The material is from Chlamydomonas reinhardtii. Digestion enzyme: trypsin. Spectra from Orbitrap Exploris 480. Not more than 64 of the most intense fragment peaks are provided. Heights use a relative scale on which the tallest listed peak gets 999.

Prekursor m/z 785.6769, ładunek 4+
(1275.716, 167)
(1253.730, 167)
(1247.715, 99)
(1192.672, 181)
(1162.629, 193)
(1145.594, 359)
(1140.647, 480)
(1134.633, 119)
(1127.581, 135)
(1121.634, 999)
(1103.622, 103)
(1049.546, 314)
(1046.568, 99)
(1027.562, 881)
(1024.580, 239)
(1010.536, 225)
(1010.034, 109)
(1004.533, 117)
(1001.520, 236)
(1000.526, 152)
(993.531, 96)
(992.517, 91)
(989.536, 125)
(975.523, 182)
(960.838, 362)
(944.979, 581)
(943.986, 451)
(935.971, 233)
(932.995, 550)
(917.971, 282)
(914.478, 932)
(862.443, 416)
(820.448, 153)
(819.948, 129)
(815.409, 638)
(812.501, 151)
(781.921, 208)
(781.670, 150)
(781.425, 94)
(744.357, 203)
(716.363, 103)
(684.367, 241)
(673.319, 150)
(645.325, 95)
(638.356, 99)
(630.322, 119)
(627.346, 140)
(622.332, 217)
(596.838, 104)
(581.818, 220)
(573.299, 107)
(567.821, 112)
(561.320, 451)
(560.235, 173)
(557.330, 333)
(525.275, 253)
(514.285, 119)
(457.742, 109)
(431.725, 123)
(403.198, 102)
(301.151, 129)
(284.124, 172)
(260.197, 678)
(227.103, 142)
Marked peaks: no ion series assigned
ID: no reliable match
Measured neutral mass: 3138.678 Da